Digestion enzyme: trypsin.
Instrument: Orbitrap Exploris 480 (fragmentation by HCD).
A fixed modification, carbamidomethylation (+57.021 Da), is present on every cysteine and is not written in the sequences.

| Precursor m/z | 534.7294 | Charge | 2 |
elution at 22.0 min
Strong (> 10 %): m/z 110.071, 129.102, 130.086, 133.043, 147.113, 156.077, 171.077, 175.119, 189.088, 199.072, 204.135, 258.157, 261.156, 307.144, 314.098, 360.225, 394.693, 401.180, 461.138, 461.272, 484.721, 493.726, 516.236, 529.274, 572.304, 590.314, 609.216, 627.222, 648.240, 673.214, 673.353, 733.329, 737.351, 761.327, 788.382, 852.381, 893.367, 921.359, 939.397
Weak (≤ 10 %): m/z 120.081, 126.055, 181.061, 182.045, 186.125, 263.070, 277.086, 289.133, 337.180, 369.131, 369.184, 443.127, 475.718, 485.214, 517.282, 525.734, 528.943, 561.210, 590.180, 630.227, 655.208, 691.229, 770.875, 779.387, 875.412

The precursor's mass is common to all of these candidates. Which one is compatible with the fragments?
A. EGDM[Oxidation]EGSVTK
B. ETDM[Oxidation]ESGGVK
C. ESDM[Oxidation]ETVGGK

C
How many b and y ions match? 2 for A, 3 for B and 8 for C.

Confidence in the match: 99%
Peaks accounted for: y1-H2O = 129.102; y1-NH3 = 130.086; y1 = 147.113; y2-H2O = 186.125; a2 = 189.088; b2-H2O = 199.072; y2 = 204.135; y3 = 261.156; int. DM[Oxidation] = 263.070; int. M[Oxidation]E = 277.086; b3-H2O = 314.098; y4 = 360.225; b4-H2O = 461.138; y5 = 461.272; y6-H2O = 572.304; b5-H2O = 590.180; y6 = 590.314; y7-CH4SO = 673.353; b6-H2O = 691.229; y7 = 737.351; y8-CH4SO = 788.382; y8 = 852.381; y9-CH4SO = 875.412